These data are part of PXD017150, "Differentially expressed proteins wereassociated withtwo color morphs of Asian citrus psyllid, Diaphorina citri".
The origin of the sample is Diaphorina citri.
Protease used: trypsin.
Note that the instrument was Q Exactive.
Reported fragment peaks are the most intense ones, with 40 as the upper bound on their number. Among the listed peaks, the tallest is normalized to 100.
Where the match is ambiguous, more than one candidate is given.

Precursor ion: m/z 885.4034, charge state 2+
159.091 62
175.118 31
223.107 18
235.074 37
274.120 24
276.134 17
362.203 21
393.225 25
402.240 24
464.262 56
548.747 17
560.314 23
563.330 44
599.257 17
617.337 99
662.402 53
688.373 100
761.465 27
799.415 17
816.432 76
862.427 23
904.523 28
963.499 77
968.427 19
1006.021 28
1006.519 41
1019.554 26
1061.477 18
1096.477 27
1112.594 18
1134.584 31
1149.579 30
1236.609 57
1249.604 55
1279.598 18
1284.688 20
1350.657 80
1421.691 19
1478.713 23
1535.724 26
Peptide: M[Oxidation]SGGATDDDE[Methyl]VVVAAFR
How sure: probable
Next best: nothing close
Mods: oxidation on M1 and methylation on E10
Formula: C73H116N20O29S
Calculated monoisotopic mass: 1768.7938 Da
Precursor mass error: -0.9 ppm
Matched intensity: 39%
Cleavages seen: 14 of 16
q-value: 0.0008
Protein's organism: Diaphorina citri
Measured neutral mass: 1768.792 Da
Order not fixed by the main ion series: M1-S2, A15-F16
Fragment assignments: 175.118 = y1, 235.074 = b2, 393.225 = y3, 464.262 = y4, 563.330 = y5, 662.402 = y6, 761.465 = y7, 904.523 = y8, 1019.554 = y9, 1134.584 = y10, 1249.604 = y11, 1350.657 = y12, 1421.691 = y13, 1478.713 = y14, 1535.724 = y15